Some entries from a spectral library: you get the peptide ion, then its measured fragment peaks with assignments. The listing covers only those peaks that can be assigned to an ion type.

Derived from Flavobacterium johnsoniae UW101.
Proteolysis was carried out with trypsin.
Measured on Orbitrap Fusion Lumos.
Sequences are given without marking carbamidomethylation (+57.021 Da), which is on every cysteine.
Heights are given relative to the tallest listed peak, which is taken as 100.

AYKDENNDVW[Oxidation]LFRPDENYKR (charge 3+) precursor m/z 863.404
158.091 6 y1-NH3+
175.118 77 y1+
207.112 66 a2+
244.128 9 internal-KD
292.164 21 internal-YK
302.148 9 internal-VW[Oxidation]
344.119 8 internal-NND
460.217 7 b4-H2O+
478.227 15 b4+
563.291 7 y4-NH3+
580.317 26 y4+
607.269 7 b5+
612.807 10 y9++
669.348 14 y10++
691.345 8 y5-H2O+
692.335 9 y5-NH3+
709.358 80 y5+
770.383 22 y11++
785.372 16 y18+++
785.706 31 y18+++ isotope
811.406 7 y12-NH3++
819.918 80 y12++
877.430 19 y13++
903.423 10 y7-H2O+
921.435 53 y7+
934.450 19 y14++
982.960 12 y15-NH3++
991.471 46 y15++
1046.987 20 y16-H2O++
1047.488 30 y16-NH3++
1055.992 65 y16++
1060.508 17 y8-NH3+
1104.505 6 y17-H2O++
1104.995 27 y17-NH3++
1113.505 100 y17++
1169.041 13 y18-NH3++
1177.549 30 y18++
1207.573 17 y9-NH3+
1320.660 14 y10-NH3+
1522.729 10 y11-NH3+
ID confidence: highly likely, 90%